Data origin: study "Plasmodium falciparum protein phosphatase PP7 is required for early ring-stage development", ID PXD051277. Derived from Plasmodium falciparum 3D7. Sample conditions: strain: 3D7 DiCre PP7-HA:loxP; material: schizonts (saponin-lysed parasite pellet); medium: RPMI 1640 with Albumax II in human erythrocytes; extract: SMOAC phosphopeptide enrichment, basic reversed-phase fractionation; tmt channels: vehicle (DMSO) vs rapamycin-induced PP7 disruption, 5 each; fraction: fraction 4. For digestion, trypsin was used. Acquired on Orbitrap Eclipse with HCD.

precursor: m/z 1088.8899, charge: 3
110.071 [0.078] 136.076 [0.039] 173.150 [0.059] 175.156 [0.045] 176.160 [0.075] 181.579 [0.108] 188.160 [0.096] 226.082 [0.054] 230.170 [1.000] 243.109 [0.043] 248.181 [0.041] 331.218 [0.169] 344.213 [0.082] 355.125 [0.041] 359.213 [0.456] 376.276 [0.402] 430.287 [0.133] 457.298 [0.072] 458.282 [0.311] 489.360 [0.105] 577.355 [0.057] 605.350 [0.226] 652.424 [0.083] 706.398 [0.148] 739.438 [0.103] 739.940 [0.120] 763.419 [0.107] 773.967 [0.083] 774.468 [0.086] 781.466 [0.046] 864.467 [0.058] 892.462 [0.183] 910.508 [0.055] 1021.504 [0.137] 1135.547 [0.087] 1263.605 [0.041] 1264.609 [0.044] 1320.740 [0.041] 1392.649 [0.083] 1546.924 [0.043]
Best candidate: [TMT6plex]-EVFTGEENQEVEPS[Phospho]IK[TMT6plex]EEYIK[TMT6plex] - 99%
Bonds covered: 15 of 20 | Organism: Plasmodium falciparum | Precursor neutral mass: 3263.648 Da | Order not fixed by the main ion series: V11-K16
Peak assignments: Imm-Y = 136.08, intact tag = 230.17, int NQ = 243.11, a1 = 331.22, b1 = 359.21, y1 = 376.28, a2 = 430.29, b2 = 458.28, y2 = 489.36, a3 = 577.36, b3 = 605.35, y3 = 652.42, b4 = 706.40, b5 = 763.42, y9-H3PO4(2+) = 773.97, y9-H3PO4(2+) 13C = 774.47, y4 = 781.47, a6 = 864.47, b6 = 892.46, y5 = 910.51, b7 = 1021.50, b8 = 1135.55, b9 = 1263.61, b9 13C = 1264.61, b10 = 1392.65, y9-H3PO4 = 1546.92